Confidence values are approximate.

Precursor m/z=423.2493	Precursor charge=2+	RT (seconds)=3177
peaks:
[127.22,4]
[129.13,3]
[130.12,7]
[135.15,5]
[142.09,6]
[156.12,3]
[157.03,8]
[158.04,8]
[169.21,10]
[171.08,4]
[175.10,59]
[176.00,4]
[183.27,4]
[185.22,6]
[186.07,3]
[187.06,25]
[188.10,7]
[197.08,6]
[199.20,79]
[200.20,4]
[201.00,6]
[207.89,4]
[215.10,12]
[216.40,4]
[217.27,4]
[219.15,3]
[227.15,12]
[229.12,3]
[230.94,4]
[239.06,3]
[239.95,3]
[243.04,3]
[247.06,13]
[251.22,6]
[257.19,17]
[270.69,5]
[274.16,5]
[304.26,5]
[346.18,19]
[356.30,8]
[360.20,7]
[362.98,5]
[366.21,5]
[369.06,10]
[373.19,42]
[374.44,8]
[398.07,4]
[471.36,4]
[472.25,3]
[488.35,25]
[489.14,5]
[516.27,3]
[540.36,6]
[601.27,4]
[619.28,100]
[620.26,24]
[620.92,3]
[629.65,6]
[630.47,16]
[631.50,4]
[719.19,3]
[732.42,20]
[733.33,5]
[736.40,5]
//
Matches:
1) LLMDVVR - 99%
Modified residues: none | Elemental formula: C37H68N10O10S | Mass error: -0.0 ppm | Taxon: Mycolicibacterium smegmatis | Order not fixed by the main ion series: none
Assignments: y1-H2O 157.03 | y1-NH3 158.04 | y1 175.10 | a2 199.20 | b2 227.15 | y2-NH3 257.19 | y2 274.16 | y3 373.19 | y4 488.35 | y5-H2O 601.27 | y5 619.28 | y5 M+1 620.26 | y6 732.42 | y6 M+1 733.33

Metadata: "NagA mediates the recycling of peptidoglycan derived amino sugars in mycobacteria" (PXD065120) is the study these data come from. Origin (species): Mycolicibacterium smegmatis. Sample conditions: material: whole cells; medium: Middlebrook 7H9; time: mid-exponential phase (OD600 0.8); genotype: wild type. For digestion, trypsin was used. Acquisition was done on Orbitrap Fusion. Fragment masses are of low resolution, good to about 0.5 m/z.